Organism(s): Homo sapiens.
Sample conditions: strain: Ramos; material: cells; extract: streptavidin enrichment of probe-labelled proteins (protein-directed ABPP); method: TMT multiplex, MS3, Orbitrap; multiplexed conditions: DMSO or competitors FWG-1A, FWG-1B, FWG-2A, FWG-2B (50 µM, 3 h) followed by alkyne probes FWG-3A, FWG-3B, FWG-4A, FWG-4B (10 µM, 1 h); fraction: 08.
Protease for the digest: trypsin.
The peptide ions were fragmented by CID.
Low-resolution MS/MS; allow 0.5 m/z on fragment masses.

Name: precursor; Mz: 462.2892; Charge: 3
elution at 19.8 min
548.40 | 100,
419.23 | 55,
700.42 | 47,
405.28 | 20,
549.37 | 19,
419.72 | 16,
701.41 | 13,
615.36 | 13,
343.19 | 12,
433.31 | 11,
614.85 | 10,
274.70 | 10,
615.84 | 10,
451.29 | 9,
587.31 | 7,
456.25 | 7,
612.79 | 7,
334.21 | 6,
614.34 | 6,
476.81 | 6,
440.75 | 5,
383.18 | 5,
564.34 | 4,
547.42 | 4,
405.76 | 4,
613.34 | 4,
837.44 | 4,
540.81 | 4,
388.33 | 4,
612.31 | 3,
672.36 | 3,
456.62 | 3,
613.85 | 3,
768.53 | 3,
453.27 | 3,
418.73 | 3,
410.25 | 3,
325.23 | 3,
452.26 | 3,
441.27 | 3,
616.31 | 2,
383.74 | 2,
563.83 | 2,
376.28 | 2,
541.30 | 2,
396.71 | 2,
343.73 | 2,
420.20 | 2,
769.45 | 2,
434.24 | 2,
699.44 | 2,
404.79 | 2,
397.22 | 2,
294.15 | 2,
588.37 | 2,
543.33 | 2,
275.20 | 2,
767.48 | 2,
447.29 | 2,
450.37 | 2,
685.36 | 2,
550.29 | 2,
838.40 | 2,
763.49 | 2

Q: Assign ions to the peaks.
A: y1 451.29, y2 548.40, y2++ 274.70, y3++ 343.19, y6++ 476.81, b1 433.31, b3 587.31, b4 700.42, b5 837.44, b5++ 419.23, a1 405.28, b1 iso1 434.24, y1 iso1 452.26, y2 iso1 549.37, b3 iso1 588.37, b4 iso1 701.41, b5 iso1 838.40

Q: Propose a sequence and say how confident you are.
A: (+304.21)-QPGIHPK(+304.21)
Confidence in the match: 98%

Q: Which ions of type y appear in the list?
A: y1, y2, y3 and y6.